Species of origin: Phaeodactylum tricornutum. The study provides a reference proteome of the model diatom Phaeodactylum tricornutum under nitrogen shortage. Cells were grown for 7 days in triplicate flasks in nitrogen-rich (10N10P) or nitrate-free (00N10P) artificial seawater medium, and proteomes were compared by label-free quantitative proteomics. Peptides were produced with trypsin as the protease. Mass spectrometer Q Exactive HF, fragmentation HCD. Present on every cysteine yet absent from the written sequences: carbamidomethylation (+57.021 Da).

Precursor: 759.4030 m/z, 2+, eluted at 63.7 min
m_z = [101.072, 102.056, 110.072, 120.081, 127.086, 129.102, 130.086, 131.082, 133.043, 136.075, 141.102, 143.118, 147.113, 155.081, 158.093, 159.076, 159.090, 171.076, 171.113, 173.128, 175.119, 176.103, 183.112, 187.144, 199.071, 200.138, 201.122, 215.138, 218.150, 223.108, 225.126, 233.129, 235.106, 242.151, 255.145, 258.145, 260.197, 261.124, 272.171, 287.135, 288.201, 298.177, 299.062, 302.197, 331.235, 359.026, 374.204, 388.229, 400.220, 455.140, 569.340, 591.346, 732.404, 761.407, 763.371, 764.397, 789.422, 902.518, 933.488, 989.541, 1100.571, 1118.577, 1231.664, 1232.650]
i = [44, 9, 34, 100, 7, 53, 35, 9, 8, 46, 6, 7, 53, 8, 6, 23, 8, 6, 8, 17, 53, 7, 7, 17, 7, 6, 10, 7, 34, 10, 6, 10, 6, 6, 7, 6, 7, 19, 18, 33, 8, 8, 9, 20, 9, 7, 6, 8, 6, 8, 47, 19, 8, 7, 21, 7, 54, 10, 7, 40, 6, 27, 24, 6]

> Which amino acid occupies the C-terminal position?
Residue: arginine (R).

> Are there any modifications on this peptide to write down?
Nope.

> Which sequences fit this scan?
SAQLESLGYPLSPR 99%

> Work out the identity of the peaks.
101.072 Imm-Q; 102.056 Imm-E; 131.082 a2; 136.075 Imm-Y; 158.093 y1-NH3; 159.076 b2; 175.119 y1; 255.145 y2-NH3; 258.145 int SLG; 272.171 y2; 287.135 b3; 298.177 int PLS; 400.220 b4; 569.340 y5; 732.404 y6; 789.422 y7; 902.518 y8; 989.541 y9; 1100.571 y10-H2O; 1118.577 y10; 1231.664 y11

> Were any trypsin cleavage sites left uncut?
It has none.

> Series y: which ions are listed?
y1, y2, y5, y6, y7, y8, y9, y10 and y11.